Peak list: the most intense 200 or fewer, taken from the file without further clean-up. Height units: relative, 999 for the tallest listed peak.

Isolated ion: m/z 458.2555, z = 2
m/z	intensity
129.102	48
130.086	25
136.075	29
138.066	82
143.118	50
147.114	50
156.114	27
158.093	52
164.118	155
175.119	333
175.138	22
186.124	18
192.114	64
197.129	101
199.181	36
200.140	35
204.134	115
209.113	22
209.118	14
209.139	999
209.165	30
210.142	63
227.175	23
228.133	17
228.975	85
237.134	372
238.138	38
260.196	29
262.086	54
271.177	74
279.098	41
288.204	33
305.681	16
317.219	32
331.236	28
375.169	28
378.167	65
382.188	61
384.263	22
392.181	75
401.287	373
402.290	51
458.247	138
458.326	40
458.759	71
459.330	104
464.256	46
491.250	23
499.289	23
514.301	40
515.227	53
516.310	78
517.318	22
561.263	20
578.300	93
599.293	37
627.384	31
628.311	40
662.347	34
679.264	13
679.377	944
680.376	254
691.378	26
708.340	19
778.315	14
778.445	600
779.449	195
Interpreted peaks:
136.075,imm(Y)
158.093,y1-NH3
175.119,y1
199.181,LL-CO internal
209.139,a2
210.142,a2 M+1
227.175,LL internal
237.134,b2
238.138,b2 M+1
271.177,y2-NH3
279.098,YD internal
288.204,y2
378.167,VYD internal
382.188,b3-H2O
384.263,y3-NH3
392.181,YDL internal
401.287,y3
402.290,y3 M+1
491.250,VYDL internal
499.289,y4-NH3
515.227,b4
516.310,y4
517.318,y4 M+1
628.311,b5
662.347,y5-NH3
679.377,y5
680.376,y5 M+1
778.445,y6
779.449,y6 M+1
Top candidate: HVYDLLR
Assignment confidence: very high
Close rivals: none found
Calculated mass: 914.4974 Da
Error: -1.0 ppm
Backbone bonds with an ion: 6 of 6
Order taken from the database: none

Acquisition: Recorded for this sample: organism: Metallosphaera javensis; material: whole cells; treatment: none (host monoculture). The enzyme used for digestion was trypsin. The mass spectrometer used was Orbitrap Exploris 480, with HCD as the fragmentation method.